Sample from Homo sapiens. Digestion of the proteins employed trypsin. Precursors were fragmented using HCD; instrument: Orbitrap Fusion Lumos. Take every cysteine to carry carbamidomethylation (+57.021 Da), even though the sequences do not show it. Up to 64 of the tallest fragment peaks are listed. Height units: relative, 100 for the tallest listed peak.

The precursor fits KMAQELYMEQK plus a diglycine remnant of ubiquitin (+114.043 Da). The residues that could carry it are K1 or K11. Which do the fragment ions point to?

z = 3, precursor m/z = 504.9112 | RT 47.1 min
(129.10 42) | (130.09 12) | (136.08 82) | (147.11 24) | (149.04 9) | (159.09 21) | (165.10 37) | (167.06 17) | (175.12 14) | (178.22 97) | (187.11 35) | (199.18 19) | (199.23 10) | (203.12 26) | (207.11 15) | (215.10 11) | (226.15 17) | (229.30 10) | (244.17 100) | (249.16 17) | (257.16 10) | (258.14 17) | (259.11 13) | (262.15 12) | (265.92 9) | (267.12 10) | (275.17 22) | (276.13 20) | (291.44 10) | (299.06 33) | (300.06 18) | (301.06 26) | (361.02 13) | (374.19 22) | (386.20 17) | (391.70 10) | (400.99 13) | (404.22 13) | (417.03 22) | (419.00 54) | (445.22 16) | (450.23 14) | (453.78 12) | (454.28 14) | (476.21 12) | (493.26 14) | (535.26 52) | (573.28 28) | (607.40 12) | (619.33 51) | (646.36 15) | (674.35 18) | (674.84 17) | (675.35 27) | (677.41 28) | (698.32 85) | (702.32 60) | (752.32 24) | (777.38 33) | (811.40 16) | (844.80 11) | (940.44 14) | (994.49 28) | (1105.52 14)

The modification sits at K1, so the peptide is K[GG]MAQELYMEQK. Judged by y4 at 535.26, y5 at 698.32 and b5 at 702.32, the fit is to K1 and not to K11.

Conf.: confident
Assignments: 698.32 -> y5 | 136.08 -> immonium Y | 702.32 -> b5 | 535.26 -> y4 | 129.10 -> y1-18 | 573.28 -> b4 | 147.11 -> y1 | 275.17 -> y2 | 374.19 -> b2 | 386.20 -> y3-18 | 258.14 -> y2-17 | 811.40 -> y6 | 445.22 -> b3 | 940.44 -> y7 | 404.22 -> y3 | 130.09 -> y1-17